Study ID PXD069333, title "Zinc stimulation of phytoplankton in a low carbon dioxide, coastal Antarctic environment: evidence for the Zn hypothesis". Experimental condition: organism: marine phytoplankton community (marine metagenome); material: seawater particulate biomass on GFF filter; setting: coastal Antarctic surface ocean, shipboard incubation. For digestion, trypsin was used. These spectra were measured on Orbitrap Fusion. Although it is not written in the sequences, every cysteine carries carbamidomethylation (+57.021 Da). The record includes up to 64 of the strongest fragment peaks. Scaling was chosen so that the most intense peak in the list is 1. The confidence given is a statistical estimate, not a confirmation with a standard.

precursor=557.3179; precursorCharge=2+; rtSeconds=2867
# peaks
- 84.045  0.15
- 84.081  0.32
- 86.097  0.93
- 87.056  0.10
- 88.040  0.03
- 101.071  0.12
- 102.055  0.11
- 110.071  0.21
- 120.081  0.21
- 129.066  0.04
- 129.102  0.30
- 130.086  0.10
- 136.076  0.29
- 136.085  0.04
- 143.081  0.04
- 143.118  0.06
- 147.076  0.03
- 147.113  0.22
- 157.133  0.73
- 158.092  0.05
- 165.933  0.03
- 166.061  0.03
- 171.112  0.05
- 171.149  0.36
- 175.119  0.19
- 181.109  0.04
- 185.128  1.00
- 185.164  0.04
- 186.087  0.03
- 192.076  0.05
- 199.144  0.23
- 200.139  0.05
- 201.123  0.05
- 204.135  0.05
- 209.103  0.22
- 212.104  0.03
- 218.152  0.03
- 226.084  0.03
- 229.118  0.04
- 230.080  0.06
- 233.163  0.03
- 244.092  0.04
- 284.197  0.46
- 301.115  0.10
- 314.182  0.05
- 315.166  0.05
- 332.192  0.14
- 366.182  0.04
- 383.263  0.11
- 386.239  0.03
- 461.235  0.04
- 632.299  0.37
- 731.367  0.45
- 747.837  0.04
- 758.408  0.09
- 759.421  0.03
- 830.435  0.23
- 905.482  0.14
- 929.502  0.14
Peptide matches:
- AIVVVGNEQGK (99%)
PTMs: none
Molecular formula: C48H84N14O16
Theoretical neutral mass: 1112.6190 Da
Mass error: +2.0 ppm
Intensity explained: 76%
Cleavages seen: 8 of 10
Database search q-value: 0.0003
Stretches of unproven order: A1-I2, G6-N7
Peak assignments: 84.045 is imm(E-H2O), 84.081 is imm(K-NH3), 86.097 is imm(L/I), 87.056 is imm(N), 101.071 is imm(Q), 102.055 is imm(E), 129.102 is y_1-H2O, 130.086 is y_1-NH3, 147.113 is y_1, 157.133 is a_2, 158.092 is int(QG-CO), 171.149 is int(VV-CO), 185.128 is b_2, 186.087 is int(QG), 199.144 is int(VV), 204.135 is y_2, 226.084 is int(NE-H2O), 244.092 is int(NE), 284.197 is b_3, 301.115 is int(GNE), 314.182 is y_3-H2O, 315.166 is y_3-NH3, 332.192 is y_3, 383.263 is b_4, 461.235 is y_4, 632.299 is y_6, 731.367 is y_7, 830.435 is y_8, 929.502 is y_9